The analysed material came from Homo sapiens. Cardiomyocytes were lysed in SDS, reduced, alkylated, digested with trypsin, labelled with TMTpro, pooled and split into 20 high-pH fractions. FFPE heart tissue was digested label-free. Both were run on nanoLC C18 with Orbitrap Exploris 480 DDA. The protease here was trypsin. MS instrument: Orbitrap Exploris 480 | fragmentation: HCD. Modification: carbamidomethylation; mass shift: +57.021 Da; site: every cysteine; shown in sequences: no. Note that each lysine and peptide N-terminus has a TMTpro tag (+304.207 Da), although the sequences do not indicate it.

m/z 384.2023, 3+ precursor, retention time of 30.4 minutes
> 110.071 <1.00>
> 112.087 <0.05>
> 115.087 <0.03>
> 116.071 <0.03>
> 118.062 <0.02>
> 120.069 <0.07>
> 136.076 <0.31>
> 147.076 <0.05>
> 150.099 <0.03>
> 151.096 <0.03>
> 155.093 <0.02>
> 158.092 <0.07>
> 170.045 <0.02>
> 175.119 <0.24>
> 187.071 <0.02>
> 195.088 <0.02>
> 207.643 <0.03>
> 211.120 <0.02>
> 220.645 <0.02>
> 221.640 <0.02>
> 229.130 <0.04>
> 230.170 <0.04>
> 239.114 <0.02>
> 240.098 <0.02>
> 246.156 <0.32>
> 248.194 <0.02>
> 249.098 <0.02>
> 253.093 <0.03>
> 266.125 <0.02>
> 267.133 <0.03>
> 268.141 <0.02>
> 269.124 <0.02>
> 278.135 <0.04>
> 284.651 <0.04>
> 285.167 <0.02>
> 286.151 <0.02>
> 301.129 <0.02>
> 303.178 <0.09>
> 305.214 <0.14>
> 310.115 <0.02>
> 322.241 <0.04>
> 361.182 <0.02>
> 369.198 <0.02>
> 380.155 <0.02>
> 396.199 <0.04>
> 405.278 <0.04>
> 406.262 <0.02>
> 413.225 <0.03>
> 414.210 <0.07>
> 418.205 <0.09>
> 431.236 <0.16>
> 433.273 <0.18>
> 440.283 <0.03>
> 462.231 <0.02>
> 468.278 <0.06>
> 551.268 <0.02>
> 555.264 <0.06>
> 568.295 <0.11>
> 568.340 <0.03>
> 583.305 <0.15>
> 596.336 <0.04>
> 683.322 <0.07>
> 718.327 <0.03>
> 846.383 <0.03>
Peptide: QYHGDAR
Match probability: 99%
PTMs: only the fixed ones; Bonds covered: 6 of 6; Protein: Decapping and exoribonuclease protein (DXO, O77932); Residues: 59-65; Species: Homo sapiens; Precursor neutral mass: 1149.585 Da; Residues whose order the peaks leave open: none
Matched peaks:
m/z 175.119: y1
m/z 246.156: y2
m/z 361.182: y3
m/z 418.205: y4
m/z 555.264: y5
m/z 278.135: y5^2
m/z 718.327: y6
m/z 433.273: b1
m/z 596.336: b2
m/z 158.092: y1-NH3
m/z 229.130: y2-NH3
m/z 405.278: a1
m/z 568.340: a2
m/z 187.071: DA internal
m/z 195.088: HG internal
m/z 301.129: YH internal
m/z 310.115: HGD internal
m/z 110.071: immonium H
m/z 112.087: immonium R-NH3
m/z 136.076: immonium Y
m/z 305.214: whole tag